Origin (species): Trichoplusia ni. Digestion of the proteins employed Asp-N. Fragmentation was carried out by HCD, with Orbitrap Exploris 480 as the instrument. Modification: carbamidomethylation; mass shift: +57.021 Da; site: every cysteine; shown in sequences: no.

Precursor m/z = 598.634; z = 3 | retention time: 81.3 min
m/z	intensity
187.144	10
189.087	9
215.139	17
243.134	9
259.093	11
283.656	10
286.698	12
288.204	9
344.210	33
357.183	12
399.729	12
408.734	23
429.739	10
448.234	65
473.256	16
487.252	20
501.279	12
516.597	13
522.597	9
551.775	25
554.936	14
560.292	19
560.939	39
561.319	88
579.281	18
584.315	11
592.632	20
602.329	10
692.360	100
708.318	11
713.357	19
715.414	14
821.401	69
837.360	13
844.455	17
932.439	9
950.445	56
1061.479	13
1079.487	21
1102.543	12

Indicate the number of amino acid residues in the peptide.
Peptide length = 14 residues.

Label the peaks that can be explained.
288.204 [y2 +RI], 448.234 [y3 +C], 561.319 [y4 +L], 692.360 [y5 +M], 821.401 [y6 +E], 950.445 [y7 +E], 1079.487 [y8 +E], 560.292 [y13^3+], 501.279 [b4], 602.329 [b5 +T], 715.414 [b6 +L], 844.455 [b7 +E], 487.252 [b8^2+ +E], 1102.543 [b9 +E], 551.775 [b9^2+], 932.439 [y7-H2O], 1061.479 [y8-H2O], 584.315 [b5-H2O], 189.087 [a2], 592.632 [prec-H2O^3+], 187.144 [internal-TL-CO], 215.139 [internal-TL], 243.134 [internal-LE], 259.093 [internal-EE]

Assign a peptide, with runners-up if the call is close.
DTRKTLEEEMLCRI
Conf.: very strong